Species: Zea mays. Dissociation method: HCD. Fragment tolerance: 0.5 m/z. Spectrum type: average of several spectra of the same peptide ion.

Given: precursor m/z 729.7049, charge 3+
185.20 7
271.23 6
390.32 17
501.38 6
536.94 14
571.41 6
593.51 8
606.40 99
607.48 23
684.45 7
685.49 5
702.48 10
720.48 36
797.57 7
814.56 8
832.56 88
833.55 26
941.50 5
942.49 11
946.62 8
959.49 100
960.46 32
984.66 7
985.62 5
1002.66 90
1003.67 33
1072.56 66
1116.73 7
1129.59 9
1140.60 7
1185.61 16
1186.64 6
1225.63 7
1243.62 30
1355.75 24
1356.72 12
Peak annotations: 959.49: b(8), 606.40: y(5), 1002.66: y(9), 832.56: y(7), 1072.56: b(9), 1003.67: y(9) isotope, 960.46: b(8) isotope, 833.55: y(7) isotope, 1355.75: b(12), 607.48: y(5) isotope, 390.32: y(3), 1185.61: b(10), 536.94: b(9)^2+, 1356.72: b(12) isotope, 942.49: b(8)-NH3, 702.48: y(6)-NH3, 593.51: b(10)^2+, 814.56: y(7)-H2O, 1225.63: b(11)-NH3, 984.66: y(9)-H2O, 1186.64: b(10) isotope, 501.38: b(4), 271.23: b(2), 941.50: b(8)-H2O
First choice: NRETNNDDLLGLLLESNTR, probability 0.90
Chemical formula: C89H151N29O35
Calculated monoisotopic mass: 2186.0927 Da